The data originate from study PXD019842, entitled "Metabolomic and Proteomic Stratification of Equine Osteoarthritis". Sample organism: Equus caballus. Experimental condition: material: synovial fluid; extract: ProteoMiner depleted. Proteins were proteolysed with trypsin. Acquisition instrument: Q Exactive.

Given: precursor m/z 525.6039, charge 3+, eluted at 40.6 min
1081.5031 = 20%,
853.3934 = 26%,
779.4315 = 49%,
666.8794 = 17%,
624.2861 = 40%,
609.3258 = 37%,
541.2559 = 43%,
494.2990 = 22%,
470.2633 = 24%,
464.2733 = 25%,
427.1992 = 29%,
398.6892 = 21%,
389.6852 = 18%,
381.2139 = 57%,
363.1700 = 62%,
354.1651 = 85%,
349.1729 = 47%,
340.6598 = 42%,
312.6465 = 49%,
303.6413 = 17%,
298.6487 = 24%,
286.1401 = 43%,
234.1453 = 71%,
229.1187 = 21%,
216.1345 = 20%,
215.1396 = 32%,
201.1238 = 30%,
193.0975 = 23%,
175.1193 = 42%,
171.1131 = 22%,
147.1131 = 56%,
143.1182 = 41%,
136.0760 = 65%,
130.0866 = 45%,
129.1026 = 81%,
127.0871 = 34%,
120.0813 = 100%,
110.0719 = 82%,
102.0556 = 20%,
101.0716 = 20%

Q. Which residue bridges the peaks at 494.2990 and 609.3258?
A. Taking the difference yields 115.0268, in agreement with aspartate (D), residue mass 115.0269.

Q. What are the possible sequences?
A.
  HRESNTAGIDIFSK - 99%

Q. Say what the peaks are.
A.
102.06  E immonium
110.07  H immonium
120.08  F immonium
129.10  y(1)-H2O
130.09  y(1)-NH3
143.12  GI-CO internal
147.11  y(1)
171.11  GI internal
201.12  ID-CO internal
216.13  y(2)-H2O
229.12  ID internal
234.15  y(2)
286.14  GID internal
303.64  b(5)-H2O^2
312.65  b(5)^2
354.17  b(6)-H2O^2
363.17  b(6)^2
381.21  y(3)
389.69  b(7)-H2O^2
398.69  b(7)^2
427.20  b(8)^2
494.30  y(4)
541.26  b(10)^2
609.33  y(5)
624.29  b(5)
779.43  y(7)
853.39  b(8)
1081.50  b(10)

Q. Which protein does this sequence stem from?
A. Chloride intracellular channel protein (CLIC5, A0A3Q2H2M2), residues 268 to 281.

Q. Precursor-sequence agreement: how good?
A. Theoretical m/z 525.6022; mass error +3.2 ppm.